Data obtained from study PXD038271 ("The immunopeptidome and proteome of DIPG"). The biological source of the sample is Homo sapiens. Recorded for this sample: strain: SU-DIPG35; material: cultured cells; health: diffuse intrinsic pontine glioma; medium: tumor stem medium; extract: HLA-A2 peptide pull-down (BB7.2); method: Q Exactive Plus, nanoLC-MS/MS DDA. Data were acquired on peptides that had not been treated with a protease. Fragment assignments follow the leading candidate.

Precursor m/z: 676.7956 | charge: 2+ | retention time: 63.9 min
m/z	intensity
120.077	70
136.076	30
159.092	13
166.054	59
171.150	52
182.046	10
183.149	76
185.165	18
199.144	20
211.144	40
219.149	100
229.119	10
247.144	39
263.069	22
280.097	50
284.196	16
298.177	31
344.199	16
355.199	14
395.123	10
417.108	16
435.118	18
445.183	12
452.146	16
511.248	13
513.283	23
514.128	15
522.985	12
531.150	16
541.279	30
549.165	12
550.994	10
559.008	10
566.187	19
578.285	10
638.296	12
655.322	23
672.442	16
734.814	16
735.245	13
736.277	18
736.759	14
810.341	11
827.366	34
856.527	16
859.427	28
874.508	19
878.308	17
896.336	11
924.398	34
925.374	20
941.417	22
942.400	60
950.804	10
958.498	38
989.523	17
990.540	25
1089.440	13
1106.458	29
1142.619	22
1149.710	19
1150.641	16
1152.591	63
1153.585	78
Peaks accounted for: 166.054 y1 +M[Oxidation], 280.097 y2 +N, 395.123 y3 +D, 452.146 y4 +G, 566.187 y5 +N, 1106.458 y10, 247.144 b2 +FV, 344.199 b3 +P, 263.069 y2-NH3, 435.118 y4-NH3, 549.165 y5-NH3, 735.245 y6-NH3, 878.308 y8-H2O, 1089.440 y10-NH3, 219.149 a2, 298.177 int PIS, 355.199 int PISG, 445.183 int SGWN, 541.279 int PISGW, 655.322 int PISGWN, 159.092 W immonium
Peptide: FVPISGWNGDNM[Oxidation]
Reliability: 0.99
Formula: C60H85N15O19S
Precursor mass error: -7.4 ppm
Share of listed intensity explained: 34%
Bond coverage: 7 of 11
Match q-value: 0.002
Precursor neutral mass: 1351.577 Da
Stretches of unproven order: F1-V2, I4-W7